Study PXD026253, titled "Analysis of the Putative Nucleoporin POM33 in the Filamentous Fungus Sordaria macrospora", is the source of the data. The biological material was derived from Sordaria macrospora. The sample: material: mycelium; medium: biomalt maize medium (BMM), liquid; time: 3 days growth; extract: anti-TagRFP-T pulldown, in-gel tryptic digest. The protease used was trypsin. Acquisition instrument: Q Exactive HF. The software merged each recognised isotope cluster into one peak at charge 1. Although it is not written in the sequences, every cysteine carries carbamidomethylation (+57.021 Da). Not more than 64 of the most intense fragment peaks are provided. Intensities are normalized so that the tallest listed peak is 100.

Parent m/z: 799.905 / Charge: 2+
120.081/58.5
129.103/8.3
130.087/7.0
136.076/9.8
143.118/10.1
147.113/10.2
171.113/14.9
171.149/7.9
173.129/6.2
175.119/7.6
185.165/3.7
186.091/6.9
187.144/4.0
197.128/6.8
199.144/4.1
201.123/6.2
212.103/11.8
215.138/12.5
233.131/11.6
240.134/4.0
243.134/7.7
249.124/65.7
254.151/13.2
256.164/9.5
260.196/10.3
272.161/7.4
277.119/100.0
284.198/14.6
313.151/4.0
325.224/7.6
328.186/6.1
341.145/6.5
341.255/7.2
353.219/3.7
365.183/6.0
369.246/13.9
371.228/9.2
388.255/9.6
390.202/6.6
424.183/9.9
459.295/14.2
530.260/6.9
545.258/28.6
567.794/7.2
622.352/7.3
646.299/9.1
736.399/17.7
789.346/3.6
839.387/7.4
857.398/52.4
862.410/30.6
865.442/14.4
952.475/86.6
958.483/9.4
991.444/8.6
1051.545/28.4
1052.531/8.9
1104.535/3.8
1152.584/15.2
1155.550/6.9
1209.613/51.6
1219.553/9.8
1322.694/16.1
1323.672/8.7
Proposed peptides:
- FELGTVSENYAQIK (0.99)
PTMs: none; Theoretical neutral mass: 1597.7988 Da; Matched intensity: 65%; Bonds covered: 12 of 13; Precursor neutral mass: 1597.795 Da; Residues whose order the peaks leave open: F1-E2
Peak identities: [(120.08, "imm(F)"), (129.10, "y1-H2O"), (130.09, "y1-NH3"), (136.08, "imm(Y)"), (143.12, "internal LG-CO"), (147.11, "y1"), (171.11, "internal LG"), (173.13, "internal TV-CO"), (201.12, "internal TV"), (215.14, "internal EL-CO"), (243.13, "internal EL"), (249.12, "a2"), (254.15, "internal LGT-H2O"), (260.20, "y2"), (272.16, "internal LGT"), (277.12, "b2"), (371.23, "y3-NH3"), (388.26, "y3"), (390.20, "b3"), (459.30, "y4"), (530.26, "b5-H2O"), (567.79, "y10-H2O 2+"), (622.35, "y5"), (736.40, "y6"), (865.44, "y7"), (952.48, "y8"), (1051.55, "y9"), (1152.58, "y10"), (1209.61, "y11"), (1322.69, "y12")]